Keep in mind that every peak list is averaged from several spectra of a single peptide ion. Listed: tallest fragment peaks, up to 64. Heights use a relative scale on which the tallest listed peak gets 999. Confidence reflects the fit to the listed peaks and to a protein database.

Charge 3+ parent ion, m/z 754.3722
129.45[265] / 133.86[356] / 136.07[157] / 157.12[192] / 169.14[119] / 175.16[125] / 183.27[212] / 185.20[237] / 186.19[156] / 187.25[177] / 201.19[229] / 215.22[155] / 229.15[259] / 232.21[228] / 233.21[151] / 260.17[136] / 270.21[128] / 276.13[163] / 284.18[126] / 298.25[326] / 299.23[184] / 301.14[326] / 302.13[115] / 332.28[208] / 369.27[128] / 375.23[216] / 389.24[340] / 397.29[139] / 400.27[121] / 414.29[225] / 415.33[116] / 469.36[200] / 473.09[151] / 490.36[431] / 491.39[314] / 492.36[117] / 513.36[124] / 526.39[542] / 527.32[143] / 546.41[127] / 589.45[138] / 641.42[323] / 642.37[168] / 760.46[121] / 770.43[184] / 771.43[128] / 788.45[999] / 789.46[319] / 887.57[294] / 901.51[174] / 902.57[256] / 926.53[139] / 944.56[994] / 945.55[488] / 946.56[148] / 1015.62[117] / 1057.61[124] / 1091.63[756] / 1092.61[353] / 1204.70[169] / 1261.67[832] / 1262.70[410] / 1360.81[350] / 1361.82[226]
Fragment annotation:
mz,ion
332.28,y(4)
469.36,y(5) +H
526.39,y(6) +G
641.42,y(7) +D
887.57,y(9) +VF
944.56,y(10) +G
473.09,y(10)++
1091.63,y(11) +F
546.41,y(11)++
1204.70,y(12) +L
1261.67,y(13) +G
1360.81,y(14) +V
229.15,b(2) +ID
389.24,b(3) +C[+57.0215]
901.51,b(8)
1057.61,b(10) +VG
926.53,y(10)-H2O
760.46,a(7)
201.19,a(2) or y(2)-NH3
770.43,b(7)-H2O or y(8)-H2O
788.45,y(8) or b(7)
527.32,y(6) iso1
945.55,y(10) iso1
1092.61,y(11) iso1
1262.70,y(13) iso1
1361.82,y(14) iso1
Interpretation: IDC[+57.0215]VDGQIVGLFGVFDGHGGAK
Estimated confidence: very strong
Formula: C100H153N27O31S
Calculated mass: 2260.0947 Da
Cleavages seen: 12 of 21
Residues the ladder does not order: I1-D2, V4-I8, V14-F15, G19-K22

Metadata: The sample comes from Zea mays. Frag. method: HCD. Expect fragment mass errors of up to 0.5 m/z.